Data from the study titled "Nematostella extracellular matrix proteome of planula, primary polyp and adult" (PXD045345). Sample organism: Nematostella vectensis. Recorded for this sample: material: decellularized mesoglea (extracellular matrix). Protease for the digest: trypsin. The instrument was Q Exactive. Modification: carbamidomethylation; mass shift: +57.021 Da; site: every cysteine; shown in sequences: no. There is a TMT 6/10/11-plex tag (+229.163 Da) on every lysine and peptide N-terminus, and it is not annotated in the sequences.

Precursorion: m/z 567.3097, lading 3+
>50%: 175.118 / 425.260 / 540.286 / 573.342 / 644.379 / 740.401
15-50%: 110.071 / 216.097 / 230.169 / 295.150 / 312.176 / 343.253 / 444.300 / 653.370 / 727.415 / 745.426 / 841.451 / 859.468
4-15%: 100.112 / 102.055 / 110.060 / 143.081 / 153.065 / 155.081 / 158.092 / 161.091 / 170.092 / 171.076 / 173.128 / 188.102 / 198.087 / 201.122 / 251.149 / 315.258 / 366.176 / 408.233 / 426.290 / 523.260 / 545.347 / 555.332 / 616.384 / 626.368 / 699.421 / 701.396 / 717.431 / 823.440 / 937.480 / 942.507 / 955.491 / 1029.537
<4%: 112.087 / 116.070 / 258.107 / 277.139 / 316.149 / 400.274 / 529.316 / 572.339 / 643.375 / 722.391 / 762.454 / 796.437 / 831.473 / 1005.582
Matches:
1) ITEATNTSIDIHR (very high, 99%)
PTMs: only the fixed ones | Matched intensity: 90% | Bond coverage: 12 of 12 | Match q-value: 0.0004 | Source protein: K Homology domain-containing protein (NEMVEDRAFT_v1g247556, A7SUX0) | Measured neutral mass: 1698.907 Da
Annotation: 573.34 [b3], 644.38 [b4], 540.29 [y4], 425.26 [y3], 175.12 [y1], 740.40 [y6], 653.37 [y5], 745.43 [b5], 727.42 [b5-H2O], 841.45 [y7], 343.25 [b1], 312.18 [y2], 110.07 [H immonium], 444.30 [b2], 859.47 [b6], 230.17 [intact tag], 216.10 [int(TN)], 295.15 [y2-NH3], 198.09 [int(TN-H2O)], 545.35 [a3], 173.13 [int(SI-CO)], 102.06 [E immonium], 955.49 [y8], 616.38 [a4], 555.33 [b3-H2O], 942.51 [b7-H2O], 315.26 [a1], 426.29 [b2-H2O], 717.43 [a5], 523.26 [y4-NH3], 201.12 [int(SI)], 408.23 [y3-NH3], 823.44 [y7-H2O], 1029.54 [b8-H2O], 251.15 [int(IH)], 937.48 [y8-H2O], 188.10 [int(TN-CO)], 626.37 [b4-H2O], 158.09 [y1-NH3], 366.18 [int(DIH)], 316.15 [int(SID)], 722.39 [y6-H2O], 831.47 [a6], 112.09 [R-NH3 immonium]